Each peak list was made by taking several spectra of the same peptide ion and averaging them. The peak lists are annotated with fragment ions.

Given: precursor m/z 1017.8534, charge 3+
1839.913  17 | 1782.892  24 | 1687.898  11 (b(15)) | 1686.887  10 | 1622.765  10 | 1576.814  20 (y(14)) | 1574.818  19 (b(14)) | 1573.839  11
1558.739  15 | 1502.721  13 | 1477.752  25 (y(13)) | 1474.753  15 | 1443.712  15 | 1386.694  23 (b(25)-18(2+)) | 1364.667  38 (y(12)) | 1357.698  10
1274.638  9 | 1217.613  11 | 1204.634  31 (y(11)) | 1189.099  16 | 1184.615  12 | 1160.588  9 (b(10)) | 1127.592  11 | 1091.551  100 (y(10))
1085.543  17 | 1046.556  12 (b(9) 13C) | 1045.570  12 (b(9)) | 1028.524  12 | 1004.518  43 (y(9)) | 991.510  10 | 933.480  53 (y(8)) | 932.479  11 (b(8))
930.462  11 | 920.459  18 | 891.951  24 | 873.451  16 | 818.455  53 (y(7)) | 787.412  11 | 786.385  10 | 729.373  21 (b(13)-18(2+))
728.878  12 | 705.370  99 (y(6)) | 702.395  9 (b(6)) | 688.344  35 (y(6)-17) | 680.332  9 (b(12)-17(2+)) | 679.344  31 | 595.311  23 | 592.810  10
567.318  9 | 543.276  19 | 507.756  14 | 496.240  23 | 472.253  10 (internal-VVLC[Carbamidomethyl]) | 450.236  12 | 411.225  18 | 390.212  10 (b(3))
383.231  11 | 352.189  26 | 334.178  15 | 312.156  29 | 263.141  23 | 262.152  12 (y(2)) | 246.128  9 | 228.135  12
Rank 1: KFNQLATEIDN[Deamidated]TVVLC[Carbamidomethyl]ISADLPFAQSR
Estimated confidence: secure
Modifications: deamidation on N11 and carbamidomethylation on C16 | Matched intensity: 51% | Source protein: Thiol peroxidase (tpx, P0A862) | Organism: Escherichia coli | Order not shown by the fragments: K1-N3, Q4-A6, T7-E8, N11-V13, P22-Q25, S26-R27

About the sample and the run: Species: Escherichia coli. Fragmentation used: HCD.